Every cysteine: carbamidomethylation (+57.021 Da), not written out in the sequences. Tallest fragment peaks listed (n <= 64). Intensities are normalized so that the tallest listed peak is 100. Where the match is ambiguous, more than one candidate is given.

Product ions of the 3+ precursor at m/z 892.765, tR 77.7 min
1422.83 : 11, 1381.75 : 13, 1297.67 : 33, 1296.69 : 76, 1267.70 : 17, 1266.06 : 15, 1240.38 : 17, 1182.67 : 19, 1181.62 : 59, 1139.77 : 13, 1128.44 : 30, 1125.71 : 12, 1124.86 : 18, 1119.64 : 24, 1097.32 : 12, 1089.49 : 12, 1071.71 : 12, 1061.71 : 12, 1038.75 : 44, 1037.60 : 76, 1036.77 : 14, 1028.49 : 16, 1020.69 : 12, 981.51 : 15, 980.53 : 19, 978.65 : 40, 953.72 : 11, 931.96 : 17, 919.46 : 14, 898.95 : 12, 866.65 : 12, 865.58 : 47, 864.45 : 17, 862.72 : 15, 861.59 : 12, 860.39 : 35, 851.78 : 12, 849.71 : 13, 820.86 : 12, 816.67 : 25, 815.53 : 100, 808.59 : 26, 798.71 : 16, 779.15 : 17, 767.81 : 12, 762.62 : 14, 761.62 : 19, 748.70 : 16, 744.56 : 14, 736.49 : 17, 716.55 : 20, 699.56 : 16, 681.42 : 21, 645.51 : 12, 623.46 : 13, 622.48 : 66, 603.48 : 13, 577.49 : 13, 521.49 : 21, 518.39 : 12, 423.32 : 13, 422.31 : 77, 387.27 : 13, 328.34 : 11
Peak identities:
y3	422.31
y4	521.49
y5	622.48
y6	808.59
y7	865.58
y8	980.53
y9	1037.60
y11	1181.62
y12	1296.69
b3	328.34
b5	603.48
b6	716.55
b7	815.53
b8	978.65
b10	1267.70
b12(2+)	748.70
b20(2+)	1128.44
y3 isotope	423.32
y5 isotope	623.46
b7 isotope	816.67
y7 isotope	866.65
y8 isotope	981.51
y9 isotope	1038.75
y11 isotope	1182.67
y12 isotope	1297.67
ID: AKQQFLVYCEIDGSGN[Deamidated]GWTVFQK, 0.95
Theoretical neutral mass: 2675.2690 Da; Matched intensity: 61%; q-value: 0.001; Neutral mass: 2675.273 Da

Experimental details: Species of origin: Ovis aries. Recorded for this sample: strain: Ile-de-France; material: granulosa cells from preovulatory follicles; fraction: gel band 1. Peptides were generated by digestion with trypsin. The spectra were recorded on LTQ Orbitrap Velos. Fragment tolerance: 0.5 m/z.